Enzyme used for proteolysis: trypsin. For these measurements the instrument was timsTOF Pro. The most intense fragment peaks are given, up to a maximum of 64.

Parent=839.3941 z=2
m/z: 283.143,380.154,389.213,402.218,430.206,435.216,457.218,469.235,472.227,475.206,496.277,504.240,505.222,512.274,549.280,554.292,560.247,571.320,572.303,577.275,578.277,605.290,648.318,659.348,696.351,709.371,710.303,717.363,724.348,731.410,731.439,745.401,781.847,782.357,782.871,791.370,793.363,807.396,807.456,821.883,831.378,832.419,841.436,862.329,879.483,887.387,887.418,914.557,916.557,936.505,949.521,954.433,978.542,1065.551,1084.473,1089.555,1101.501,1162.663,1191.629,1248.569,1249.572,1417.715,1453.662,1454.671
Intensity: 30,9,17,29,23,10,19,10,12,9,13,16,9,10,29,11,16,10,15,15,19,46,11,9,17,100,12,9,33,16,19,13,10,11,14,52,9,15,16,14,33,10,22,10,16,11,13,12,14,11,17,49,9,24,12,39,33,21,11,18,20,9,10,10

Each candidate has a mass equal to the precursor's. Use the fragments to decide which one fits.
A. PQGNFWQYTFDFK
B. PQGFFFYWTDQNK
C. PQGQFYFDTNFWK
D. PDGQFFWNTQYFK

B (PQGFFFYWTDQNK). Matched b and y ions by option: 1 for A, 12 for B, 2 for C and 0 for D.

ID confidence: 0.99
Labelled peaks:
389.213	y3+
504.240	y4+
605.290	y5+
791.370	y6+
954.433	y7+
1101.501	y8+
1248.569	y9+
283.143	b3+
430.206	b4+
577.275	b5+
724.348	b6+
887.418	b7+
1084.473	y8-NH3+
781.847	y12-H2O++
782.357	y12-NH3++
560.247	b5-NH3+
549.280	a5+
696.351	a6+
1249.572	y9+ isotope